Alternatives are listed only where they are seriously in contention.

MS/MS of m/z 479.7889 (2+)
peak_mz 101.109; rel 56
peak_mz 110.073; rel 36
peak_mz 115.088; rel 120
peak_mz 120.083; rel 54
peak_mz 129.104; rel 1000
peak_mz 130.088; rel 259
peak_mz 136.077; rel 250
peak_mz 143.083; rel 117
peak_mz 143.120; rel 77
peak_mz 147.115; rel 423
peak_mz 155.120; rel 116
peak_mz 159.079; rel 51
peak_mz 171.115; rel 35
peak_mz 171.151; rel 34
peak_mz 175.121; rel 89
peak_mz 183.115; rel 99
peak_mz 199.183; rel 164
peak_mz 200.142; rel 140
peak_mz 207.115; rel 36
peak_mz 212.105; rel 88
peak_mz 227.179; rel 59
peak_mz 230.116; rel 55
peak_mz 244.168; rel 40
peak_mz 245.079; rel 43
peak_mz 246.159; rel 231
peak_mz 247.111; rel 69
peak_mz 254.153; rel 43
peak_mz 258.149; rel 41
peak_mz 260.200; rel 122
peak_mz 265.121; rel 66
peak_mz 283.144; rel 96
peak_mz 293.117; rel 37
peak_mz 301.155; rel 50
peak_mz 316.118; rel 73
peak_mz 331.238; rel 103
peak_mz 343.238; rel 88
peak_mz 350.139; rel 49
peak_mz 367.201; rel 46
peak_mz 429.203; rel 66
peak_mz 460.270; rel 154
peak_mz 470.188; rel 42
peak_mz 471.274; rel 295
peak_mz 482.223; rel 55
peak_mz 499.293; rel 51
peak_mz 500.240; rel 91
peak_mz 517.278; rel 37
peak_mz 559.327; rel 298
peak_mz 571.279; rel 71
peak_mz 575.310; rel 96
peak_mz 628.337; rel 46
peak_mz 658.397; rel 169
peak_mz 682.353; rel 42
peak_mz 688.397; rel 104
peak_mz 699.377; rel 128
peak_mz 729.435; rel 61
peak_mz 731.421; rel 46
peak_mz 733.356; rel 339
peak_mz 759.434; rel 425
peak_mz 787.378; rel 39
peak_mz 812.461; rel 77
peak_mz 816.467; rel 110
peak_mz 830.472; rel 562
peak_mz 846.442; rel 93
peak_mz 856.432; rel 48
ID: KAAVEAEIK, 95%
Elemental formula: C42H75N11O14
Theoretical neutral mass: 957.5495 Da
Intensity explained: 48%
Bond coverage: 6 of 8
Measured neutral mass: 957.563 Da
Residues whose order the peaks leave open: V4-E5, A6-E7
Fragment annotation: y1-H2O 129.104; y8 830.472; y7 759.434; y1 147.115; precursor-NH3++ 471.274; y1-NH3 130.088; b2 200.142; b7 699.377; y2 260.200; y6 688.397; b2-NH3 183.115; b8 812.461; int(VEAE) 429.203; a1 101.109; b5 499.293; b3-NH3 254.153; b7-NH3 682.353

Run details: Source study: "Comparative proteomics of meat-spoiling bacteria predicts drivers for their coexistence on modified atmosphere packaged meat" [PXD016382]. Conditions of this sample: material: bacterial cells; medium: meat simulation medium; time: exponential growth phase. The protease used was trypsin. Fragmentation was carried out by HCD, with Q Exactive HF-X as the instrument.